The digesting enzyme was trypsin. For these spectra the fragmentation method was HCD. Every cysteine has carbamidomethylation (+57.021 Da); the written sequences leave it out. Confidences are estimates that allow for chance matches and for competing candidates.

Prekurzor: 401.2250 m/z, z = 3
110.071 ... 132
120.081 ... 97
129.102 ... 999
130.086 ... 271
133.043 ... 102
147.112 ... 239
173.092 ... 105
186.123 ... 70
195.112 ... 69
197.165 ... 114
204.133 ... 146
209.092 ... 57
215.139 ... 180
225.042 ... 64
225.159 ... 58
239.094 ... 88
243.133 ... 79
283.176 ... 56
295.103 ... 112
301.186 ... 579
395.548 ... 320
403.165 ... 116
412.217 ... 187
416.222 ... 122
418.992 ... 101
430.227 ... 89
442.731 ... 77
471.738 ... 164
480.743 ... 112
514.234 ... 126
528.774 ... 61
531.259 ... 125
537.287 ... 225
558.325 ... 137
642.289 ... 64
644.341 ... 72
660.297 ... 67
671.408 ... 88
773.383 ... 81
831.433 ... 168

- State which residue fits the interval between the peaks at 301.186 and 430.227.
  Gap: 129.041 | Match: glutamate (E) | Residue mass: 129.043

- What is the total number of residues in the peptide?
  10 residues.

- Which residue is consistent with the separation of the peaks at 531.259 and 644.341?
  The interval measures 113.082 and matches leucine or isoleucine (L/I), residue mass 113.084.

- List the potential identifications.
  1) KLECLKEPGK | very high

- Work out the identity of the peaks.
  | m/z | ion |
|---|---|
| 129.102 | y1-H2O+ |
| 130.086 | y1-NH3+ |
| 133.043 | imm(C(cam)) |
| 147.112 | y1+ |
| 186.123 | y2-H2O+ |
| 204.133 | y2+ |
| 215.139 | int(LE-CO) |
| 225.159 | b2-NH3+ |
| 243.133 | int(LE) |
| 283.176 | y3-H2O+ |
| 301.186 | y3+ |
| 395.548 | prec-NH3+++ |
| 403.165 | int(LEC) |
| 412.217 | y4-H2O+ |
| 416.222 | y7++ |
| 430.227 | y4+ |
| 442.731 | b7-NH3++ |
| 471.738 | y8-H2O++ |
| 480.743 | y8++ |
| 514.234 | b4-NH3+ |
| 528.774 | y9-NH3++ |
| 531.259 | b4+ |
| 537.287 | y9++ |
| 558.325 | y5+ |
| 644.341 | b5+ |
| 671.408 | y6+ |
| 831.433 | y7+ |